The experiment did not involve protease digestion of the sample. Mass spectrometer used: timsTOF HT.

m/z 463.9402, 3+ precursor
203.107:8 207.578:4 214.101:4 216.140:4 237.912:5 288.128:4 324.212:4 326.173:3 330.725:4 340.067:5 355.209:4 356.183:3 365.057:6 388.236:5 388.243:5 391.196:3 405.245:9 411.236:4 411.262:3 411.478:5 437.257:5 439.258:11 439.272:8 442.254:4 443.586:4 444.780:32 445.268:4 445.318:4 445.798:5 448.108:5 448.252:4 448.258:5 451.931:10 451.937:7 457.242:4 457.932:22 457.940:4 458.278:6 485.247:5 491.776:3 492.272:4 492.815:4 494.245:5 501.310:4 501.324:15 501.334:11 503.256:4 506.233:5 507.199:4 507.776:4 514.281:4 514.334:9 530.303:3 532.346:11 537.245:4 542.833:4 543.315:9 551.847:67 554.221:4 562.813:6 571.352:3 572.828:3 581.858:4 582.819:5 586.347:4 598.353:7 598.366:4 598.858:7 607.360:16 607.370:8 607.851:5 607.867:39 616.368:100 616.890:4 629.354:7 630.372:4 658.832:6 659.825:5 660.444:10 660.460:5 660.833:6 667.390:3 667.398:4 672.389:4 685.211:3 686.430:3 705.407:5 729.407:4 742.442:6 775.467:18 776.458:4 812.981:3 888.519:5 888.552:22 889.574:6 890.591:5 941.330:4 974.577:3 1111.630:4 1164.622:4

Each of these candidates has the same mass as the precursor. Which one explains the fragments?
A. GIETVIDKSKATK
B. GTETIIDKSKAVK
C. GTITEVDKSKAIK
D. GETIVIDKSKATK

B, GTETIIDKSKAVK.

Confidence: confident
Fragment matches:
| m/z | ion |
|---|---|
| 445.318 | y4 |
| 532.346 | y5 |
| 660.444 | y6 |
| 330.725 | y6 2+ |
| 775.467 | y7 |
| 388.236 | y7 2+ |
| 888.552 | y8 |
| 444.780 | y8 2+ |
| 501.324 | y9 2+ |
| 551.847 | y10 2+ |
| 616.368 | y11 2+ |
| 514.334 | y5-H2O |
| 492.815 | y9-NH3 2+ |
| 607.360 | y11-H2O 2+ |
| 607.851 | y11-NH3 2+ |
| 457.932 | prec-H2O 3+ |